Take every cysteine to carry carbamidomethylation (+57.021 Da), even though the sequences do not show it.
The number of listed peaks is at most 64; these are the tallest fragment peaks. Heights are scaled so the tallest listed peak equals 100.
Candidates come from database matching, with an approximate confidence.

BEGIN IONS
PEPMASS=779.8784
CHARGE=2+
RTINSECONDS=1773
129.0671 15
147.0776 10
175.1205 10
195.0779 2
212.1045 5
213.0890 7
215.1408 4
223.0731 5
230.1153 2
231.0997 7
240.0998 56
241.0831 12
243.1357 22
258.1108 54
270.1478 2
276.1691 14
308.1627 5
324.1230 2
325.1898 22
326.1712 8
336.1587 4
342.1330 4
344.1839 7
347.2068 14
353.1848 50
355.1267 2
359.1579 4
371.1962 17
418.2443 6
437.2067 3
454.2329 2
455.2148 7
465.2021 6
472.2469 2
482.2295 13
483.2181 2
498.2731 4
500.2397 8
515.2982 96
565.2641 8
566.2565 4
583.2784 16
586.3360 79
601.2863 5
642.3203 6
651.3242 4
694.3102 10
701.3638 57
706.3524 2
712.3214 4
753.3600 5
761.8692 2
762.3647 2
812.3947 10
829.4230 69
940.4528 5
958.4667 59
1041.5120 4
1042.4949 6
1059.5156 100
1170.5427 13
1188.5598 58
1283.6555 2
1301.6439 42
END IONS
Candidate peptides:
1) EQLQ(deam)TEQDAPAATR - almost certain, 99%
Modified residues: deamidation on Q4
Monoisotopic mass: 1557.7271 Da
Precursor mass error: +9.7 ppm
Matched intensity: 88%
Protein: E3 ubiquitin-protein ligase RNF170 (RNF170, Q96K19)
Position in protein: 65-78
Protein's organism: Homo sapiens
Peaks accounted for: 1059.5156 = y10+, 515.2982 = y5+, 586.3360 = y6+, 829.4230 = y8+, 958.4667 = y9+, 1188.5598 = y11+, 701.3638 = y7+, 240.0998 = b2-H2O+, 258.1108 = b2+, 353.1848 = b3-H2O+, 1301.6439 = y12+, 243.1357 = internal LQ(deam), 371.1962 = b3+, 583.2784 = b5-H2O+, 276.1691 = y2+, 347.2068 = y3+, 1170.5427 = y11-H2O+, 482.2295 = b4-H2O+, 241.0831 = b2-NH3+, 175.1205 = y1+, 812.3947 = y8-NH3+, 326.1712 = internal LQ(deam)T-H2O, 500.2397 = b4+, 344.1839 = internal LQ(deam)T, 213.0890 = internal Q(deam)T-H2O, 231.0997 = internal Q(deam)T, 642.3203 = y12-H2O++, 418.2443 = y4+, 1042.4949 = y10-NH3+, 601.2863 = b5+, 940.4528 = y9-H2O+, 712.3214 = b6-H2O+, 1041.5120 = y10-H2O+, 651.3242 = y12++, 215.1408 = internal LQ(deam)-CO, 498.2731 = y5-NH3+, 359.1579 = internal TEQ, 483.2181 = b4-NH3+, 706.3524 = y13-H2O++, 472.2469 = a4+, 230.1153 = a2+

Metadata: Sample: Homo sapiens. The peptides result from digestion with trypsin. Fragmentation was done with HCD.